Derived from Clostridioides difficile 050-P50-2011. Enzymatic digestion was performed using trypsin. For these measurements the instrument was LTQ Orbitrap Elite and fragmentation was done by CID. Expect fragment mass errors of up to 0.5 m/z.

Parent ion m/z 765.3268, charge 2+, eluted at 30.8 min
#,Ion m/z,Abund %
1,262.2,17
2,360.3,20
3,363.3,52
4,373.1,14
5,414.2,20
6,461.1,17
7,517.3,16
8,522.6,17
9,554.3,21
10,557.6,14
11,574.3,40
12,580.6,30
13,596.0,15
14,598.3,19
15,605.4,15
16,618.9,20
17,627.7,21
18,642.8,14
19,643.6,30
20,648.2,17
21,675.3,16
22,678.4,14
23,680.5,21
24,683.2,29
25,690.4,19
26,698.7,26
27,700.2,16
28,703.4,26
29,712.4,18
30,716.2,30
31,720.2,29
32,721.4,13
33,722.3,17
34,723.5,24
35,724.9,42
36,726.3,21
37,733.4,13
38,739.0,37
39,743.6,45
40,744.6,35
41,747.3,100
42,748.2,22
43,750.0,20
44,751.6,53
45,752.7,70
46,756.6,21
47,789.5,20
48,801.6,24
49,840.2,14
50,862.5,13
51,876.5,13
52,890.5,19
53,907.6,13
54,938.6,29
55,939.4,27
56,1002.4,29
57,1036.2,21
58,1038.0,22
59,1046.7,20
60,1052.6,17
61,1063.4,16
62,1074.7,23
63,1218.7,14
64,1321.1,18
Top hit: EM[Oxidation]SNNSVM[Oxidation]EITDK
ID confidence: secure, 98%
Alternatives: none close
Elemental formula: C59H100N16O27S2
Calculated monoisotopic mass: 1528.6385 Da
Share of listed intensity explained: 20%
Bonds covered: 7 of 12
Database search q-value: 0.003
Species: Clostridioides difficile
Residues whose order the peaks leave open: E1-M2, S3-N4, S6-V7, E9-I10, D12-K13
Marked peaks:
y6 752.7
y3 363.3
b5-H2O 574.3
y8 938.6
y11++ 627.7
prec-H2O++ 756.6
y2 262.2
b4-NH3 or y8-H2O++ 461.1
y9 1052.6
y5 605.4
b8-H2O 907.6